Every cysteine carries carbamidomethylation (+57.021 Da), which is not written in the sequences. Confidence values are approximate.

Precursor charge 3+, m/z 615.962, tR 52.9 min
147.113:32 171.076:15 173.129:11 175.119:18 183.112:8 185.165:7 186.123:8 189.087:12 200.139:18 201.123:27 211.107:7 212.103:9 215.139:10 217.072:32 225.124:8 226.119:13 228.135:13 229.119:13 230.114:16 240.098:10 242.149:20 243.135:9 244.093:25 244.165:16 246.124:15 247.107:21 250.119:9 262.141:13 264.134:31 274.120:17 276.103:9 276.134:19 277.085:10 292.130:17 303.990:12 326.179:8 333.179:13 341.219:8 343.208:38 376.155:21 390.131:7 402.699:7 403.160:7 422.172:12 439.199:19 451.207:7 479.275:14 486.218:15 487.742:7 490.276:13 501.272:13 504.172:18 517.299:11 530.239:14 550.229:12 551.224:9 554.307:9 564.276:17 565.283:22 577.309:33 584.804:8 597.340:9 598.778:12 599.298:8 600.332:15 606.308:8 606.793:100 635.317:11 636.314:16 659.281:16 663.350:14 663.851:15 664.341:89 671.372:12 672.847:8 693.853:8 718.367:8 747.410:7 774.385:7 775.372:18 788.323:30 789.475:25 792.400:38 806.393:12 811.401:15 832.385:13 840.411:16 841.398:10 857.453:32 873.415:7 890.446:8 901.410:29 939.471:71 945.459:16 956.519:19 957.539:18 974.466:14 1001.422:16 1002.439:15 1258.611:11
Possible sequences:
  TDQDKPFILEEHMDK (very likely, 90%)
Formula: C80H124N20O28S; Matched intensity: 14%; From protein: 3-hydroxyisobutyryl-CoA hydrolase, mitochondrial (HIBCH, Q2HJ73); Position in protein: 253-267; Taxon: Bos taurus; Observed mass: 1844.864 Da
Peak identities: 147.113 is y1, 788.323 is y6, 901.410 is y7, 376.155 is y3-NH3, 659.281 is y5, 945.459 is b8, 530.239 is y4, 832.385 is b7, 262.141 is y2, 806.393 is y13-H2O++, 189.087 is a2, 1258.611 is y10, 693.853 is y11++, 451.207 is y7++

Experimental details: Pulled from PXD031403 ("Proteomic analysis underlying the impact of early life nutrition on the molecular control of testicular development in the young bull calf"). The sample originates from Bos taurus. Sample details: material: testes parenchyma. The digest was prepared with trypsin. Instrument = Q Exactive; fragmentation = HCD.